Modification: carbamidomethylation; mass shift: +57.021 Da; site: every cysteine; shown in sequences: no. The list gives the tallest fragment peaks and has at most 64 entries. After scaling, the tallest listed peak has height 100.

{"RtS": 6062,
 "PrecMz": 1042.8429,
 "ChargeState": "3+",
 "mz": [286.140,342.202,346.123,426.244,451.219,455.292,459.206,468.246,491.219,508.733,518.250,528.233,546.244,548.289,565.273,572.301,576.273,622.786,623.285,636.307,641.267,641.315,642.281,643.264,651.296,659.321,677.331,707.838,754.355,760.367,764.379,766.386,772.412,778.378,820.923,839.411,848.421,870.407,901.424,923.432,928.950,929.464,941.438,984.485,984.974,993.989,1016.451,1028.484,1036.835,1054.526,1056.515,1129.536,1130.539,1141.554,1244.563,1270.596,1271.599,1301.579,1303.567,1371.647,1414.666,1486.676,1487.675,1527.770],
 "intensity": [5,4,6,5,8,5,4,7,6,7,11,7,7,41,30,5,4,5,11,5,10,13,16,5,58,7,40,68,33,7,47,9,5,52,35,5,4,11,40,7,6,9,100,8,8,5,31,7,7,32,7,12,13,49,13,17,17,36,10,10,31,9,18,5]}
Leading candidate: (ac)-SITHCIFDLDGLLLDTESLYTECLQK
Confidence: low
Alternative assignments: (ac)-SITHCIFDLDGLLLDTESLYTECIQK (low)
Observed mass: 3125.507 Da
Matched peaks, taking the likeliest candidate:
  548.289 y_4+
  677.331 y_5+
  778.378 y_6+
  941.438 y_7+
  1054.526 y_8+
  1141.554 y_9+
  1270.596 y_10+
  1371.647 y_11+
  1486.676 y_12+
  641.267 b_5+
  754.355 b_6+
  901.424 b_7+
  451.219 b_7++
  1016.451 b_8+
  508.733 b_8++
  1129.536 b_9+
  565.273 b_9++
  1244.563 b_10+
  622.786 b_10++
  1301.579 b_11+
  651.296 b_11++
  1414.666 b_12+
  707.838 b_12++
  764.379 b_13++
  820.923 b_14++
  928.950 b_16++
  659.321 y_5-H2O+
  760.367 y_6-H2O+
  923.432 y_7-H2O+
  848.421 y_14-NH3++
  984.485 b_17-H2O++
  1036.835 p-H2O+++
  286.140 internal LDG
  342.202 internal LLD
  346.123 internal DTE
  459.206 internal LDTE
  1130.539 b_9+ isotope
  1271.599 y_10+ isotope

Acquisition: The origin of the sample is Adineta vaga. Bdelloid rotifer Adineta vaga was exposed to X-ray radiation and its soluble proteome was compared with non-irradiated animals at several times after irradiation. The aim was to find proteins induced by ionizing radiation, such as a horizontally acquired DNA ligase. Sample details: material: whole animal soluble protein extract. Digest: trypsin. Mass spectrometer: timsTOF Pro.